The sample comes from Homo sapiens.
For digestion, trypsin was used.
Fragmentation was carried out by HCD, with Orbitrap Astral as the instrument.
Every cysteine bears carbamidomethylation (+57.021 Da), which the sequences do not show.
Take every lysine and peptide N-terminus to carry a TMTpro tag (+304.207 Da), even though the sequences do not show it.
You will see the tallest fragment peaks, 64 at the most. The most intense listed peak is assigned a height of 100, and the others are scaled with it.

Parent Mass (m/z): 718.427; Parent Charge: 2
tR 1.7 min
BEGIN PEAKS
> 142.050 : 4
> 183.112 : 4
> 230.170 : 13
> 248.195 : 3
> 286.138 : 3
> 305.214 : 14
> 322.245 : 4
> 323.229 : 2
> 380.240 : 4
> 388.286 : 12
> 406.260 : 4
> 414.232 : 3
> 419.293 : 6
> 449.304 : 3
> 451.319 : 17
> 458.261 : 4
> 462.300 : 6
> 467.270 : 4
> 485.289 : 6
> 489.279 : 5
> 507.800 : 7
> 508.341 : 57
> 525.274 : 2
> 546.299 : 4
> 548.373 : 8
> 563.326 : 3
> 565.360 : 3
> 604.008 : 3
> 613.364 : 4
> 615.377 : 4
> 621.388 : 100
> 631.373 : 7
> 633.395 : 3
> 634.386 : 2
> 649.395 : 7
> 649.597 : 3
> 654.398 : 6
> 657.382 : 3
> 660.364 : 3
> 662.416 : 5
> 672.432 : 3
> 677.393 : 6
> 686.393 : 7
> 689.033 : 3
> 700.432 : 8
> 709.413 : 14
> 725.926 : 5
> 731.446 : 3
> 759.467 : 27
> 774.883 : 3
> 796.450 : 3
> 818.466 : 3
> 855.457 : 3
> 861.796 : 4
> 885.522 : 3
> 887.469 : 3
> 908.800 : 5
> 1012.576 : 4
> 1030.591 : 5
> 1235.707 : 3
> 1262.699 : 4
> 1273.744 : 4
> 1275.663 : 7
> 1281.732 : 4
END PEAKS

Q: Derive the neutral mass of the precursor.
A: With 1.00728 as the proton mass, (m/z − 1.00728) × 2 = 1434.839 Da.

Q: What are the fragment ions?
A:
451.32	y1 +K
508.34	y2 +G
565.36	y3 +G
662.42	y4 +P
759.47	y5 +P
380.24	y5^2
462.30	b1 +R(+0.98)
677.39	b3 +TN
660.36	b3-17
649.40	a3
305.21	cleaved tag

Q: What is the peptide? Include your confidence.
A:
  R(+0.98)TNPPGGK, 0.90

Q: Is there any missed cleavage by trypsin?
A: Count: 0.

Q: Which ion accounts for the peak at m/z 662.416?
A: That's y4 at m/z 662.416, in other words the last 4 residues (PGGK), charge 1+.